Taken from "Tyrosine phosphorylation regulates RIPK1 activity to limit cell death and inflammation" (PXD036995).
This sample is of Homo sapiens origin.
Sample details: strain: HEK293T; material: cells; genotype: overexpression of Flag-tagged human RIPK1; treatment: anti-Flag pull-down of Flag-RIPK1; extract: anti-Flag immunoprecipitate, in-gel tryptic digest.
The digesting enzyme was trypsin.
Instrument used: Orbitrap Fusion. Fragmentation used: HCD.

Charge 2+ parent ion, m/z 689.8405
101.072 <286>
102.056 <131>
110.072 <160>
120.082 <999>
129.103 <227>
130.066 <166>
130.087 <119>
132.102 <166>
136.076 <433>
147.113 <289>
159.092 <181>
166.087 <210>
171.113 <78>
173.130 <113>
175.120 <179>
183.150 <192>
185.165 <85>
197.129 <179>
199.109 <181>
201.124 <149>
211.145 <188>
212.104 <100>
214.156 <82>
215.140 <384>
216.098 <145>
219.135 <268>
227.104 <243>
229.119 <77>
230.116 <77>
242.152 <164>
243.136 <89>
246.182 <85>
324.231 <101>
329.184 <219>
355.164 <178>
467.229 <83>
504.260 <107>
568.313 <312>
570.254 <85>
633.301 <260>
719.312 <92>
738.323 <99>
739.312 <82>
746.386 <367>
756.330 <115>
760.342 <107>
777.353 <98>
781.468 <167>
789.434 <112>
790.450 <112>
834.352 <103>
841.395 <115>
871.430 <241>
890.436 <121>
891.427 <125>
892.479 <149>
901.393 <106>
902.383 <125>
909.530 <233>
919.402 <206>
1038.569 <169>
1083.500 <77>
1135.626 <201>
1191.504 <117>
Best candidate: NPAEGTWYIQSL
Probability: 0.99
Mods: none
Error: +7.2 ppm
Explained intensity: 25%
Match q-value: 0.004
Source protein: Caspase-8 (CASP8, Q14790)
Location: 414-425
Protein's organism: Homo sapiens
Neutral mass: 1377.666 Da
Termini: one end was not made by the enzyme
Fragment annotation: Q immonium (101.072); E immonium (102.056); y1 (132.102); Y immonium (136.076); W immonium (159.092); y2-H2O (201.124); b2 (212.104); y2 (219.135); y3-H2O (329.184); int(PAEG) (355.164); b6 (570.254); b7-H2O (738.323); b7-NH3 (739.312); b7 (756.330); b8-H2O (901.393); b8 (919.402)